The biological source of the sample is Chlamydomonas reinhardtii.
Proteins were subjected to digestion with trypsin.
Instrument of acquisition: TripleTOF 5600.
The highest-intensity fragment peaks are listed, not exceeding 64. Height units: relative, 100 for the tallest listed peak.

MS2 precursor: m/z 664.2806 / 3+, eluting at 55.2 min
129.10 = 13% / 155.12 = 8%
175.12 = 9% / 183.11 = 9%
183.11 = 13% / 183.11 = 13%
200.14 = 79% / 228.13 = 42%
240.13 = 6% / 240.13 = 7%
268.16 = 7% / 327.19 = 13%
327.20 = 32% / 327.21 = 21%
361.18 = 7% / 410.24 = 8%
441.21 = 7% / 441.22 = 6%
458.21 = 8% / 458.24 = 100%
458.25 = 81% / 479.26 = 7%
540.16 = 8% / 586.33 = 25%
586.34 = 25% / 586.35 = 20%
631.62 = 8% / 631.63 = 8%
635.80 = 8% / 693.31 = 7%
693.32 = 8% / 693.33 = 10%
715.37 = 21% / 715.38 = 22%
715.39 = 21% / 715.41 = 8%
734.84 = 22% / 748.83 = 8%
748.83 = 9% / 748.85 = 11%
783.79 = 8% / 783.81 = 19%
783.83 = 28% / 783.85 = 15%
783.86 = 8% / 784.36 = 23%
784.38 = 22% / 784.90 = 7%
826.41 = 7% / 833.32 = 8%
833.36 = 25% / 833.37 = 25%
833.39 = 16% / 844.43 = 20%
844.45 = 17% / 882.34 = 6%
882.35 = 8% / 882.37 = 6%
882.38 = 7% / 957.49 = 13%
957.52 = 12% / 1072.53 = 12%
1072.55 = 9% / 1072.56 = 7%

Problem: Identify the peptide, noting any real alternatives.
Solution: NLVT[+79.9663]DS[+79.9663]EDLEEKPGER
P(correct): 99%

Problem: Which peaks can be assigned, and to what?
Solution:
- 175.12: y1
- 200.14: a2
- 228.13: b2
- 327.20: b3
- 361.18: y3
- 410.24: b4-H3PO4
- 441.21: y4-NH3
- 458.24: y4
- 479.26: y8²⁺
- 586.33: y5
- 631.62: prec-H3PO4³⁺
- 635.80: y11-H3PO4²⁺
- 693.31: y12-H3PO4²⁺
- 715.37: y6
- 783.81: y13-H3PO4²⁺
- 826.41: y7-H2O
- 833.36: y14-H3PO4²⁺
- 844.43: y7
- 882.34: y14²⁺
- 957.49: y8
- 1072.53: y9

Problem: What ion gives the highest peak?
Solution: The ion y4 accounts for m/z 458.24: the last 4 residues (PGER), charge 1+.

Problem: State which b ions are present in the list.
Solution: b2 and b3.

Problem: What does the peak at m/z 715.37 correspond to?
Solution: m/z 715.37 represents y6, namely the last 6 residues (EKPGER), charge 1+.

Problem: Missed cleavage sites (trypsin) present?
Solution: No missed cleavages.